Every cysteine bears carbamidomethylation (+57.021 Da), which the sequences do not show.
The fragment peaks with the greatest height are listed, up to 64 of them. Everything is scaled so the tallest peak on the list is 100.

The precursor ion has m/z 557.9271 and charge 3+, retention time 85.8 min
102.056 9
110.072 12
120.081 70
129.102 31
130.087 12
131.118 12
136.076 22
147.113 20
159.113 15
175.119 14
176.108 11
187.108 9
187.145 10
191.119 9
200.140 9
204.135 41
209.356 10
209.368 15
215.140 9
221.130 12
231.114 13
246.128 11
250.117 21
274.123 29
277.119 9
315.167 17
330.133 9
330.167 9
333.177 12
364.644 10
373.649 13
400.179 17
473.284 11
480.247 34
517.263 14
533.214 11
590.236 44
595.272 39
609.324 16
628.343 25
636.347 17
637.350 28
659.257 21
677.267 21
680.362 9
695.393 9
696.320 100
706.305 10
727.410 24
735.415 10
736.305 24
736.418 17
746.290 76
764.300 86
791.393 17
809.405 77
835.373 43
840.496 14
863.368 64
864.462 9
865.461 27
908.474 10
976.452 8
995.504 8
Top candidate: RESCGSSVLTDFEGK
Est. probability: 0.99
Modified residues: only the fixed ones
Formula: C68H110N20O27S
Monoisotopic mass: 1670.7570 Da
Precursor mass error: +1.5 ppm
Intensity explained: 67%
Backbone bonds with an ion: 11 of 14
Protein match: Zinc finger protein 185 (ZNF185, O15231)
Protein's organism: Homo sapiens
Precursor neutral mass: 1670.759 Da
Annotation: Imm-E (102.056); Imm-F (120.081); y1-H2O (129.102); y1-NH3 (130.087); y1 (147.113); y2-NH3 (187.108); internal-LT-CO (187.145); y2 (204.135); internal-LT (215.140); internal-FE (277.119); y3-H2O (315.167); b6-H2O++ (330.133); internal-LTD (330.167); y3 (333.177); b7-H2O++ (373.649); y4 (480.247); b4 (533.214); b5 (590.236); y5 (595.272); b6-H2O (659.257); b6 (677.267); y6 (696.320); a7 (736.305); b7-H2O (746.290); b7 (764.300); y7-H2O (791.393); y7 (809.405); a8 (835.373); b8 (863.368); y8 (908.474); b9 (976.452); y9 (995.504)

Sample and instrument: The origin of the sample is Homo sapiens. The sample: material: stimulated saliva; extract: LysC and trypsin digest; method: nano-LC C18 reversed phase, Q Exactive HF, top12 DDA HCD. Enzyme used for proteolysis: trypsin. The technique used to fragment the peptides was HCD.